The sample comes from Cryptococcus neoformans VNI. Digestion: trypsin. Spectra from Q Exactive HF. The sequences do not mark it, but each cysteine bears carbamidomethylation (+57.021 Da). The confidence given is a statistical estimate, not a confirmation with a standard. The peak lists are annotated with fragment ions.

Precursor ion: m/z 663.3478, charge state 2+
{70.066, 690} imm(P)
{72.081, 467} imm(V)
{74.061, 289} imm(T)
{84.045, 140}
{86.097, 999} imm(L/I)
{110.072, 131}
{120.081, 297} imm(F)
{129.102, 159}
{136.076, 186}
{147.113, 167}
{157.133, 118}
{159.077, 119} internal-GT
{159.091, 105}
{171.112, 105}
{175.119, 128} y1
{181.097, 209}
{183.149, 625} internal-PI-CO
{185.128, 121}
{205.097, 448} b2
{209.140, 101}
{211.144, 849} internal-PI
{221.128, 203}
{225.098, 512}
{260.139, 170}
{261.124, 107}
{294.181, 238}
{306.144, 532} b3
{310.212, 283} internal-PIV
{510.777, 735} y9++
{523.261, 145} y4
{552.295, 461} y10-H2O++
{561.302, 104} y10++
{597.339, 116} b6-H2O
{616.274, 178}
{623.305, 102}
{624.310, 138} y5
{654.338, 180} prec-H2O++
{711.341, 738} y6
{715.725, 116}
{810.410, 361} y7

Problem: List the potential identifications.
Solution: FGTPIVSTSFNR (confidence 0.99)

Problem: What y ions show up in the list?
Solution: y1, y4, y5, y6, y7, y9 and y10.

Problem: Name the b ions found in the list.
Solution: b2 and b3.